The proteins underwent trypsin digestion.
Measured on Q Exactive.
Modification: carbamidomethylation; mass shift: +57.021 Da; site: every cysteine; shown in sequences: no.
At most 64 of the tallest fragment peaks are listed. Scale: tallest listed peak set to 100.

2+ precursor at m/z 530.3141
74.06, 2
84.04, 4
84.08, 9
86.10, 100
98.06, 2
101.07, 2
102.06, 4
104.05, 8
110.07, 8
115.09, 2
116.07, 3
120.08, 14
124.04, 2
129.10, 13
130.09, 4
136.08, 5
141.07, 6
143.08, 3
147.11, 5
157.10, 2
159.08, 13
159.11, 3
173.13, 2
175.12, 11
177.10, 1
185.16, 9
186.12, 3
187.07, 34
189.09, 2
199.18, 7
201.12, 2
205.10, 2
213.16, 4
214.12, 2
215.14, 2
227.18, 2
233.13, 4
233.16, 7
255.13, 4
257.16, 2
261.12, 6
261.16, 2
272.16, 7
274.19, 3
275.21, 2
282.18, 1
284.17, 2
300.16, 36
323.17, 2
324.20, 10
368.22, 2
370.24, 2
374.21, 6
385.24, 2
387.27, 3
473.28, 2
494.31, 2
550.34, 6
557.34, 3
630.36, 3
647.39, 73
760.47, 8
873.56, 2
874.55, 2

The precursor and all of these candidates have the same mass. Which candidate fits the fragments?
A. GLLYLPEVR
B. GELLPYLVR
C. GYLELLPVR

Candidate B.

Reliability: high
Assigned peaks: 84.04 is imm. E-18; 86.10 is imm. L/I; 102.06 is imm. E; 136.08 is imm. Y; 159.08 is a2; 175.12 is y1; 185.16 is LV-28 internal; 187.07 is b2; 199.18 is LL-28 internal; 213.16 is LV internal; 227.18 is LL internal; 233.13 is PY-28 internal; 257.16 is y2-17; 261.12 is PY internal; 272.16 is a3; 274.19 is y2; 300.16 is b3; 324.20 is y5(2+); 370.24 is y3-17; 374.21 is LPY internal; 387.27 is y3; 473.28 is PYLV internal; 550.34 is y4; 630.36 is y5-17; 647.39 is y5; 760.47 is y6; 873.56 is y7; 874.55 is y7 13C